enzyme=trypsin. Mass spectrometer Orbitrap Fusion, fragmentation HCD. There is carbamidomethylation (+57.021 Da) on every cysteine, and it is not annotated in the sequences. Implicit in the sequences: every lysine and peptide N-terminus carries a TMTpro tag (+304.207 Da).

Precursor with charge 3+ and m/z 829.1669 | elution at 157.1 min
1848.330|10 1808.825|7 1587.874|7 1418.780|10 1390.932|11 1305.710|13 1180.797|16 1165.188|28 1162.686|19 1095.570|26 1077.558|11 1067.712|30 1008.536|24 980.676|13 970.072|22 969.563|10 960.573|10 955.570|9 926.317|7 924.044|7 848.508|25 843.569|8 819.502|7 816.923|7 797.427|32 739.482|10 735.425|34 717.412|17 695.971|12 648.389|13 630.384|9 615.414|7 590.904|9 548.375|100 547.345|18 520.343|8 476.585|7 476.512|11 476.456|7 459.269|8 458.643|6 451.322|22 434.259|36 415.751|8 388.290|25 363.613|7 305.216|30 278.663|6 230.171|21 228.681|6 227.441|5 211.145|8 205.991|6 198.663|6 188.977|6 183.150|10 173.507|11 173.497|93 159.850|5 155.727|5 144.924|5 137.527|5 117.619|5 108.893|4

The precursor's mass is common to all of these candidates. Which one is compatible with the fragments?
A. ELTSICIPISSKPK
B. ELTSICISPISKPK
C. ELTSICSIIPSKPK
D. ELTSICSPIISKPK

D (ELTSICSPIISKPK). Count the b and y ions that match: 15 for A, 18 for B, 18 for C and 20 for D.

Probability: 99%
Assigned peaks: y1+ = 451.322, y2+ = 548.375, y3+ = 980.676, y4+ = 1067.712, y5+ = 1180.797, y5++ = 590.904, y7+ = 1390.932, y7++ = 695.971, y8++ = 739.482, y9++ = 819.502, b1+ = 434.259, b2+ = 547.345, b3+ = 648.389, b4+ = 735.425, b5+ = 848.508, b6+ = 1008.536, b7+ = 1095.570, b9+ = 1305.710, b10+ = 1418.780, b12++ = 969.563, b3-H2O+ = 630.384, b4-H2O+ = 717.412, b7-H2O+ = 1077.558, b12-H2O++ = 960.573, PI-CO internal = 183.150, PI internal = 211.145, SK internal = 520.343, PIISK internal = 843.569, cleaved tag = 305.216, b12++ isotope = 970.072